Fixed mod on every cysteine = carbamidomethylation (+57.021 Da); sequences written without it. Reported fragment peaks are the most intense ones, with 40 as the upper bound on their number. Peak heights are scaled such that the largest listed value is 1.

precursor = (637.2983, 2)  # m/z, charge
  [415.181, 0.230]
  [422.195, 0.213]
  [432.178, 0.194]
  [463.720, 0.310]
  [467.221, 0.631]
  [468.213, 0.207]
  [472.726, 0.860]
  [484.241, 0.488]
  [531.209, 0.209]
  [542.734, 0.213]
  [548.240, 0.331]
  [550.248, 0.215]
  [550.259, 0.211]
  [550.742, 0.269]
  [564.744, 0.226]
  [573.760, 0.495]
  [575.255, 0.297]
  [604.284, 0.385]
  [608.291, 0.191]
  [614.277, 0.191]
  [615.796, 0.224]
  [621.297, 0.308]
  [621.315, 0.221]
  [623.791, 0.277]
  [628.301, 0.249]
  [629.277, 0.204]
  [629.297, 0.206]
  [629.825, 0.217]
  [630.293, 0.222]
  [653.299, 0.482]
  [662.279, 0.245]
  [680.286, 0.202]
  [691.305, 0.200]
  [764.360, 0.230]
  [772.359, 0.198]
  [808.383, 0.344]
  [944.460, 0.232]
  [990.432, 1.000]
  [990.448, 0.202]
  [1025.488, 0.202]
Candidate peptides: not identified
Precursor neutral mass: 1272.582 Da

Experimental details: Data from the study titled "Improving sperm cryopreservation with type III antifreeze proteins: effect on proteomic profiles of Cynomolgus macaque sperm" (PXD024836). Recorded for this sample: organism: Macaca fascicularis; material: sperm. The protease here was trypsin. Mass spectrometer: timsTOF Pro.